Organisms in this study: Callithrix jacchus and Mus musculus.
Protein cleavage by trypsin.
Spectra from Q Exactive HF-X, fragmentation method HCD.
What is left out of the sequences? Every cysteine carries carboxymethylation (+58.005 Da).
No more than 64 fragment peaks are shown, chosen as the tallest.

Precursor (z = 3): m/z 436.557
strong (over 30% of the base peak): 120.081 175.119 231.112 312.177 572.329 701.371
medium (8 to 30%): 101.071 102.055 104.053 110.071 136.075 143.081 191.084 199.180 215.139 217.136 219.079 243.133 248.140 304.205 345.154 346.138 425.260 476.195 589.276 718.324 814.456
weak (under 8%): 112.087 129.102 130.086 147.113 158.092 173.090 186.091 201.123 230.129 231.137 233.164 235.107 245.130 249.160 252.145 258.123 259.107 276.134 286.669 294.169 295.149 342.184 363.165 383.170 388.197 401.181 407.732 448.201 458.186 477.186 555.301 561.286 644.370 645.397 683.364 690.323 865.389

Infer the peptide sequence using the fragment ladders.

With a charge of 3+, the precursor at m/z 436.557 amounts to 1306.649 Da as a neutral molecule.

From a start of water plus a proton (19.018), the y ions read from the C-terminal end:
y1 175.119: +156.101 = R
y2 312.177: +137.058 = H
y3 425.260: +113.083 = L/I
y4 572.329: +147.069 = F
y5 701.371: +129.042 = E
y6 814.456: +113.085 = L/I
From the last y ion up to MH+: 493.20 = a gap, left open

From the N-terminus, the b series, with one proton (1.007) as its origin:
b2 276.134: +275.127 = a gap that could be F + Q, or K + M(+15.99)
b3 363.165: +87.031 = S

b 363.165 plus y 814.456 differs from the neutral mass plus two protons by 131.04 = M

Sequence with mass gaps: [275.127]SMLEFLHR. Read L as L or I.

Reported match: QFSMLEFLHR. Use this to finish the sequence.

275.127 = QF (calculated 275.127)
The whole peptide comes to 1306.649 Da, against 1306.649 measured.

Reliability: confident
Assignments: 101.071 (a1) | 102.055 (immonium E) | 104.053 (immonium M) | 110.071 (immonium H) | 112.087 (immonium R-NH3) | 120.081 (immonium F) | 158.092 (y1-NH3) | 175.119 (y1) | 191.084 (internal SM-CO) | 215.139 (internal LE-CO) | 217.136 (internal ML-CO) | 219.079 (internal SM) | 235.107 (internal FS) | 243.133 (internal LE) | 245.130 (internal ML) | 248.140 (a2) | 258.123 (b2-H2O) | 259.107 (b2-NH3) | 276.134 (b2) | 286.669 (y4^2) | 294.169 (y2-H2O) | 295.149 (y2-NH3) | 312.177 (y2) | 342.184 (y5-H2O^2) | 345.154 (b3-H2O) | 346.138 (b3-NH3) | 363.165 (b3) | 407.732 (y6^2) | 425.260 (y3) | 476.195 (b4-H2O) | 555.301 (y4-NH3) | 572.329 (y4) | 589.276 (b5-H2O) | 683.364 (y5-H2O) | 701.371 (y5) | 718.324 (b6-H2O) | 814.456 (y6) | 865.389 (b7-H2O)